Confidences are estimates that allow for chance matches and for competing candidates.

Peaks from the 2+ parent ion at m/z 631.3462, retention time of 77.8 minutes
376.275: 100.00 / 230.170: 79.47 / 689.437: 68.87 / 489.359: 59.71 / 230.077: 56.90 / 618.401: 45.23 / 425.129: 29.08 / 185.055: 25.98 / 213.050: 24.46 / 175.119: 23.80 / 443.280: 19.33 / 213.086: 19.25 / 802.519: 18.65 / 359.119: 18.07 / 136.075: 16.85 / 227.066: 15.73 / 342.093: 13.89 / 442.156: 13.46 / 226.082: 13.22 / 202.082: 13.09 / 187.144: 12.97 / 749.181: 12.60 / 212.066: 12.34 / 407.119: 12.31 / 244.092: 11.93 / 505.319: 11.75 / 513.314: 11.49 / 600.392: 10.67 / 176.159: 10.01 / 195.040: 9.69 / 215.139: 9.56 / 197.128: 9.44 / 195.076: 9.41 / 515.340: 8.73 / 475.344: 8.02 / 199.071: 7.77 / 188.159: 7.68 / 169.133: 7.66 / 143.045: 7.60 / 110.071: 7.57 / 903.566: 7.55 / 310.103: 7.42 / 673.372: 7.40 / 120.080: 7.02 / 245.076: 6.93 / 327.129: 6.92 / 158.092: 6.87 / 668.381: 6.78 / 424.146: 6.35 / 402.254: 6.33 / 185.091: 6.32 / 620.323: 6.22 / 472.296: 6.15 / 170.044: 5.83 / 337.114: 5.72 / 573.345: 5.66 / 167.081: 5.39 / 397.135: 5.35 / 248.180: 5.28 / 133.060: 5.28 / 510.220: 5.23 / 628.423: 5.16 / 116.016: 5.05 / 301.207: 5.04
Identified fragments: 376.275 [y1 +K[+229.1629]], 489.359 [y2 +L], 618.401 [y3 +E], 689.437 [y4 +A], 802.519 [y5 +L], 903.566 [y6 +T], 230.077 [b2 +DN], 359.119 [b3 +E], 600.392 [y3-H2O], 443.280 [y6-H2O++], 212.066 [b2-H2O], 213.050 [b2-NH3], 342.093 [b3-NH3], 442.156 [b4-H2O], 202.082 [a2], 187.144 [int. TL-CO], 197.128 [int. TL-H2O], 215.139 [int. TL], 226.082 [int. NE-H2O], 244.092 [int. NE], 230.170 [tag ion]
Proposed sequence: DNETLAELK[+229.1629]
Probability: 99%
Other candidates: none in contention
Formula: C51[13C]4H93N12[15N]O20
Theoretical neutral mass: 1260.6764 Da
Intensity explained: 61%
Backbone bonds with an ion: 7 of 8
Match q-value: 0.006
From protein: Tropomodulin-3 (TMOD3, Q9NYL9)
Residues: 281-289
Taxon: Homo sapiens
Precursor neutral mass: 1260.678 Da
Stretches of unproven order: D1-N2

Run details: Material from Homo sapiens was analysed. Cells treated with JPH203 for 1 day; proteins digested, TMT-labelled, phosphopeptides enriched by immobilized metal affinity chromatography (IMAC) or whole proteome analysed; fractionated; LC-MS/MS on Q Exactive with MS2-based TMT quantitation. The sample: strain: KKU-100; material: biliary tract cancer cells; extract: whole proteome. The digestion used trypsin. Instrument used: Q Exactive.